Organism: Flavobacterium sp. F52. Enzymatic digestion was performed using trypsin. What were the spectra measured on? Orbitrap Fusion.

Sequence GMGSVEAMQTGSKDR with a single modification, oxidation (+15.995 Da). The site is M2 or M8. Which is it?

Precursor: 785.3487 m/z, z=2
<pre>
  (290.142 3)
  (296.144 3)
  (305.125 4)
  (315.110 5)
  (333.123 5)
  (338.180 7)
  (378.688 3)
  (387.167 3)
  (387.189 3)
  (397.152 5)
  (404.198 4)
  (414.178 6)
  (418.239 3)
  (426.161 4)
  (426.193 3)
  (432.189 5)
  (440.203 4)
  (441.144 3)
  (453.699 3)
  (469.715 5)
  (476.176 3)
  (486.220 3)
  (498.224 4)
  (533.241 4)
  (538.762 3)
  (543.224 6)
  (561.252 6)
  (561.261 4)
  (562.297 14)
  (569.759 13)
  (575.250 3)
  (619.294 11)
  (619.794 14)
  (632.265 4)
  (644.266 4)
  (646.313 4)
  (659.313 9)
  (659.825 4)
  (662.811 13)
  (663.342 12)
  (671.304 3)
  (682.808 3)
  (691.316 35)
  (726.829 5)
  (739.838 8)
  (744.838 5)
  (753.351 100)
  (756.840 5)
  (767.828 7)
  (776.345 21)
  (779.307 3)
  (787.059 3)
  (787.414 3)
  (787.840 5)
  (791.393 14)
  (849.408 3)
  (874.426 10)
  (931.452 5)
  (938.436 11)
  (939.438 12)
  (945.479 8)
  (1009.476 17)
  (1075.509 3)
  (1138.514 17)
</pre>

The residue carrying it is M8: GMGSVEAM(+15.99)QTGSKDR. Judged by y13++ at 691.316, y9+ at 1009.476 and y10+ at 1138.514, the fit is to M8 and not to M2.

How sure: firm
Annotated peaks:
* 290.14 = y2+
* 418.24 = y3+
* 562.30 = y5+
* 663.34 = y6+
* 791.39 = y7+
* 938.44 = y8+
* 469.72 = y8++
* 1009.48 = y9+
* 1138.51 = y10+
* 569.76 = y10++
* 619.29 = y11++
* 662.81 = y12++
* 691.32 = y13++
* 756.84 = y14++
* 333.12 = b4+
* 432.19 = b5+
* 632.27 = b7+
* 779.31 = b8+
* 646.31 = y6-NH3+
* 561.25 = y10-NH3++
* 682.81 = y13-NH3++
* 315.11 = b4-H2O+
* 414.18 = b5-H2O+
* 543.22 = b6-H2O+
* 305.13 = a4+
* 404.20 = a5+
* 753.35 = p-CH4SO++
* 776.35 = p-H2O++
* 387.19 = int(SVEA)
* 476.18 = int(EAM(+15.99)Q)
* 619.79 = y11++ isotope
* 939.44 = y8+ isotope